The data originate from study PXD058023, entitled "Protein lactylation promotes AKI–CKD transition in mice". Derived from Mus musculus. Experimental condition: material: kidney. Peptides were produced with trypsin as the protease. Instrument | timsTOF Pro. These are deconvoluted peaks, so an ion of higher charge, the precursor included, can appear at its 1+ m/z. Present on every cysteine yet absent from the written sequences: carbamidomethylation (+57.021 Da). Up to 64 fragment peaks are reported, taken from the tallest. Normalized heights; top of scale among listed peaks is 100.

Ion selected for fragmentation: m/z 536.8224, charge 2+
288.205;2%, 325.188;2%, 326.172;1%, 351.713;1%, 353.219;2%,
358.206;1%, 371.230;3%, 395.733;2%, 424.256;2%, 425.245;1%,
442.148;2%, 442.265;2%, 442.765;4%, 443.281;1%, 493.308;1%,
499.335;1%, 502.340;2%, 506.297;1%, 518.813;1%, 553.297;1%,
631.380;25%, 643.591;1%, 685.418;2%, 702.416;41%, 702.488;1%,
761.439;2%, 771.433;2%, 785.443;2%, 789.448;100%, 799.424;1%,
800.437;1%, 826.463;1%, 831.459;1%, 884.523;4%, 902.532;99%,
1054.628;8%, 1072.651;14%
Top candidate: AVLSAEK(+86.04)LR
Est. probability: 90%
Close rivals: none
Monoisotopic mass: 1071.6288 Da; Precursor error: +1.3 ppm; Share of listed intensity explained: 86%; Bonds covered: 6 of 8; Stretches of unproven order: A1-V2, L8-R9
Fragment matches: y2 at 288.205, y5²⁺ at 351.713, b4-H2O at 353.219, b4 at 371.230, b5-H2O at 424.256, b5 at 442.265, y7-H2O²⁺ at 442.765, y3 at 502.340, b6-H2O at 553.297, y4 at 631.380, y5 at 702.416, y6-H2O at 771.433, b7 at 785.443, y6 at 789.448, y7-H2O at 884.523, y7 at 902.532